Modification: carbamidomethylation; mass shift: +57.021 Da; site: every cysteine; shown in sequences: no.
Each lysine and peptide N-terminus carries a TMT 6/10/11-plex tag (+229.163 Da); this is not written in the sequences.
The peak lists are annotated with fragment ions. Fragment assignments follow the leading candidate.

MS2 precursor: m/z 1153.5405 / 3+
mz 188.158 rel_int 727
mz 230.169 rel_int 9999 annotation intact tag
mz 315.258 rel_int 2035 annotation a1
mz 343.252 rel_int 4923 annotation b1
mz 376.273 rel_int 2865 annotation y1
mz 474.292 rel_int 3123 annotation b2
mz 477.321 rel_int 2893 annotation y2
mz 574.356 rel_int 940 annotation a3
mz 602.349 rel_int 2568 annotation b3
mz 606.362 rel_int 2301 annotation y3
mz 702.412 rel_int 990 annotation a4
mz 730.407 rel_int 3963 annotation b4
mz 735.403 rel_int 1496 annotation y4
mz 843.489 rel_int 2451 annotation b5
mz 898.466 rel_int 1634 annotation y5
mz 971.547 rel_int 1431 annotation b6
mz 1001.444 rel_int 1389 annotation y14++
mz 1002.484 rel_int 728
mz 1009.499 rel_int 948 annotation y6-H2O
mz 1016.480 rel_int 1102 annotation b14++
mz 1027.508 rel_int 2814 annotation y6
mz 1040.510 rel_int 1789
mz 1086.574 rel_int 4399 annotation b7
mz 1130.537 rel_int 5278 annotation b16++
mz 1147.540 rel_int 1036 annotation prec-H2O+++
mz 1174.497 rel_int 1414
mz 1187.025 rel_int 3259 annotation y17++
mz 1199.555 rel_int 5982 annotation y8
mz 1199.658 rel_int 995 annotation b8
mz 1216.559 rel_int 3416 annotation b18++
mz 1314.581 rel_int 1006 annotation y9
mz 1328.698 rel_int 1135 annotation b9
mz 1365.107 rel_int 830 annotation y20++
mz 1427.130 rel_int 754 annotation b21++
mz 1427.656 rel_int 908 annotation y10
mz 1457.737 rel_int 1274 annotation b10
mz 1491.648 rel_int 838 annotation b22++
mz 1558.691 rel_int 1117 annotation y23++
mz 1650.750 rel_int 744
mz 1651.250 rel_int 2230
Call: LMQQLQDLEECREELDGDEYEETK
Certainty: 0.99
Molecular formula: C139[13C]8H234N34[15N]2O55S2
Matched intensity: 91%
Backbone bonds with an ion: 19 of 23
Order not fixed by the main ion series: C11-E14, G17-D18

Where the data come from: Digestion protease: trypsin. Fragmented by HCD.